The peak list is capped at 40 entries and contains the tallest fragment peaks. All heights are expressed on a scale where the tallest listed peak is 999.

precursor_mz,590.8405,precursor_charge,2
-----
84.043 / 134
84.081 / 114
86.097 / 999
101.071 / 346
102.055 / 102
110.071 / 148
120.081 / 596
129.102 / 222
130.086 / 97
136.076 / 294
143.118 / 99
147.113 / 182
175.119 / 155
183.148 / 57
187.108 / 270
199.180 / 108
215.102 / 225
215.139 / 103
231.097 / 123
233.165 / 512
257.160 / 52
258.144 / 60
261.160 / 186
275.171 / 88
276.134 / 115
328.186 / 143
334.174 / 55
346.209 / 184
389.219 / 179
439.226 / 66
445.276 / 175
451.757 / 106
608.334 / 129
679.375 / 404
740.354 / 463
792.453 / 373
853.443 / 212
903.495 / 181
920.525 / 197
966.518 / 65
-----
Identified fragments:
ion	m/z
immonium Q-NH3	84.043
immonium K-NH3	84.081
immonium L/I	86.097
immonium Q	101.071
immonium F	120.081
y1-H2O+	129.102
y1-NH3+	130.086
immonium Y	136.076
y1+	147.113
a2+	233.165
y2-H2O+	257.160
y2-NH3+	258.144
b2+	261.160
y2+	275.171
internal FQ	276.134
internal AYV	334.174
y3+	346.209
b3+	389.219
y4+	445.276
y5+	608.334
y6+	679.375
y7+	792.453
y8-NH3+	903.495
y8+	920.525
Top hit: LFQLAYVAQK
Reliability: 0.99
Monoisotopic mass: 1179.6652 Da
Precursor error: +1.1 ppm
Matched intensity: 71%
Backbone bonds with an ion: 8 of 9
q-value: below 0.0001
Source protein: Protein arginine N-methyltransferase (SMACR_02353, A0A8S8ZTB2)
Order not fixed by the main ion series: L1-F2

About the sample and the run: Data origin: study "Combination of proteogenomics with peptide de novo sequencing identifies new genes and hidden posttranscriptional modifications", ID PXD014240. Species: Sordaria macrospora. Sample conditions: strain: R19027 (wild type); genotype: wild type; genome: PRJNA391581; material: mycelium; time: 7 days; medium: BMM liquid medium; method: trypsin digestion, pH 8. The peptides come from proteins digested with trypsin.